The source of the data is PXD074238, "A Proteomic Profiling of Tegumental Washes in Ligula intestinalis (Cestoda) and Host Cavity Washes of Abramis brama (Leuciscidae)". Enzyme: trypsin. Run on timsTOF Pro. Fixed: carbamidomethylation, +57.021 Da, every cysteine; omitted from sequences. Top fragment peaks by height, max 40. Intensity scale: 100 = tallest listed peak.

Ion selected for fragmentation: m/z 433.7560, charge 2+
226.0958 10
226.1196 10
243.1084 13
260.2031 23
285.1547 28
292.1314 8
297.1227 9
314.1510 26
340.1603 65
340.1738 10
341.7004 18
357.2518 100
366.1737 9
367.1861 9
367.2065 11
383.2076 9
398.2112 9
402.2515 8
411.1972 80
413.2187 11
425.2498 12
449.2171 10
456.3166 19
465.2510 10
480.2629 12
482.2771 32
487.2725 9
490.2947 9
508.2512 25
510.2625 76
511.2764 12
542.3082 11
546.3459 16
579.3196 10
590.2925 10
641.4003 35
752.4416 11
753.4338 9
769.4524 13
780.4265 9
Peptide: PQNAVPIK, probable, 95%
PTMs: none
Elemental formula: C39H67N11O11
Monoisotopic mass: 865.5022 Da
Explained intensity: 58%
Cleavages seen: 5 of 7
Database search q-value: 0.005
Peptide ends: one end was not made by the enzyme
Residues the ladder does not order: P6-K8
Ion assignments:
226.0958 10 none
226.1196 10 b2+
243.1084 13 int QN
260.2031 23 none
285.1547 28 int NAV
292.1314 8 none
297.1227 9 none
314.1510 26 none
340.1603 65 b3+
340.1738 10 none
341.7004 18 none
357.2518 100 y3+
366.1737 9 none
367.1861 9 none
367.2065 11 none
383.2076 9 none
398.2112 9 none
402.2515 8 none
411.1972 80 b4+
413.2187 11 none
425.2498 12 p-NH3++
449.2171 10 none
456.3166 19 y4+
465.2510 10 none
480.2629 12 none
482.2771 32 none
487.2725 9 none
490.2947 9 none
508.2512 25 none
510.2625 76 b5+
511.2764 12 none
542.3082 11 none
546.3459 16 none
579.3196 10 none
590.2925 10 b6-NH3+
641.4003 35 y6+
752.4416 11 y7-NH3+
753.4338 9 none
769.4524 13 y7+
780.4265 9 none